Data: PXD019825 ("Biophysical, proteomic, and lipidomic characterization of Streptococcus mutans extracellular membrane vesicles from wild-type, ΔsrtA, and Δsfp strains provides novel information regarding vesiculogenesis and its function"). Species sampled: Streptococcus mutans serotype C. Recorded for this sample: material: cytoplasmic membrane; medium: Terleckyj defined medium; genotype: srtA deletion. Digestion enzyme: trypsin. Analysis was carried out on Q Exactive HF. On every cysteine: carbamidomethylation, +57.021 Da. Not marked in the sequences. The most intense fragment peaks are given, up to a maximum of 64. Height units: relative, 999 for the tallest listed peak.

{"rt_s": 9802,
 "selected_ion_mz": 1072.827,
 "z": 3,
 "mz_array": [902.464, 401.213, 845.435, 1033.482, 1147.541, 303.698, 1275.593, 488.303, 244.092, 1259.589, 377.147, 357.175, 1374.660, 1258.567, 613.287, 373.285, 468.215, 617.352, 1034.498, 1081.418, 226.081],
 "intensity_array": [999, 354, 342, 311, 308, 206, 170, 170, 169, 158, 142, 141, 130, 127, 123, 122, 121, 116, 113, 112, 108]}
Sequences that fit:
* ENSFDFNDFIEQLDQVQNMGPMEDILK | 0.90
Modified residues: none
Theoretical neutral mass: 3215.4427 Da
Explained intensity: 71%
Backbone bonds with an ion: 10 of 26
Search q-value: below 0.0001
Protein match: Signal recognition particle protein (ffh, A0AAX1K436)
Location: 326-352
Species: Streptococcus mutans
Neutral mass: 3215.459 Da
Order taken from the database: E1-N2, S3-Q15, P21-M22, I25-K27
Ions assigned:
| m/z | ion |
|---|---|
| 373.285 | y3 |
| 488.303 | y4 |
| 617.352 | y5 |
| 845.435 | y7 |
| 902.464 | y8 |
| 1033.482 | y9 |
| 1147.541 | y10 |
| 1275.593 | y11 |
| 1374.660 | y12 |
| 244.092 | b2 |
| 1258.567 | y11-NH3 |
| 226.081 | b2-H2O |
| 357.175 | int(QLD) |